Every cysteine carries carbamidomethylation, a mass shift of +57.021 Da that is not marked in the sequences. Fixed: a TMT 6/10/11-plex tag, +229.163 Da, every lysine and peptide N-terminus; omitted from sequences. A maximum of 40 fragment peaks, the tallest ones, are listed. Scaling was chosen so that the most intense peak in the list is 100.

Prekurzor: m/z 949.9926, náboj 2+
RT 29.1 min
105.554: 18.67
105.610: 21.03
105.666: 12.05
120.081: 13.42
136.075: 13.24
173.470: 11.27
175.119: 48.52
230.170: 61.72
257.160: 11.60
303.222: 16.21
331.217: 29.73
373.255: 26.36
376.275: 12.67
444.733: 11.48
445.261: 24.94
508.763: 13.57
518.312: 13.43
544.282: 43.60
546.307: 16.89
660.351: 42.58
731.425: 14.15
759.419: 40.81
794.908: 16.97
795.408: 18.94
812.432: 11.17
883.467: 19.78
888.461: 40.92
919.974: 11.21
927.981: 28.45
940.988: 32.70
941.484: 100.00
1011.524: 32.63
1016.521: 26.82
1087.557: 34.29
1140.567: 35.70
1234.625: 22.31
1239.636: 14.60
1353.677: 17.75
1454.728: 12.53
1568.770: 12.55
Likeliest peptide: TNTNVEQAFYEVVR
Match probability: 0.99
Modified residues: only the fixed ones | Precursor error: -1.6 ppm | Matched intensity: 80% | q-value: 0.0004 | Residues whose order the peaks leave open: Y10-E11
Fragment matches: 941.484: p-NH3^2, 230.170: intact tag, 175.119: y1, 660.351: b4, 888.461: b6, 759.419: b5, 1140.567: y9, 1087.557: b8, 940.988: p-H2O^2, 1011.524: y8, 331.217: b1, 1016.521: b7, 373.255: y3, 445.261: b2, 1234.625: b9, 883.467: y7, 795.408: y6-NH3, 1353.677: y11, 546.307: b3, 303.222: a1, 1239.636: y10, 731.425: a5, 518.312: a3, 120.081: imm F, 136.075: imm Y, 1568.770: y13, 1454.728: y12, 257.160: y2-NH3, 812.432: y6

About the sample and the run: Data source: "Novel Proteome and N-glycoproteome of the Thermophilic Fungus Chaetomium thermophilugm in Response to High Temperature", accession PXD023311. Sample origin: Thermochaetoides thermophila. Sample details: strain: CGMCC 3.17990; material: mycelium; medium: CCM medium; time: 3 days growth; temperature: 30, 50 and 55 °C mixed in one TMT set; fraction: 2. The digesting enzyme was trypsin. The instrument in this experiment was Q Exactive Plus; ions were fragmented by HCD.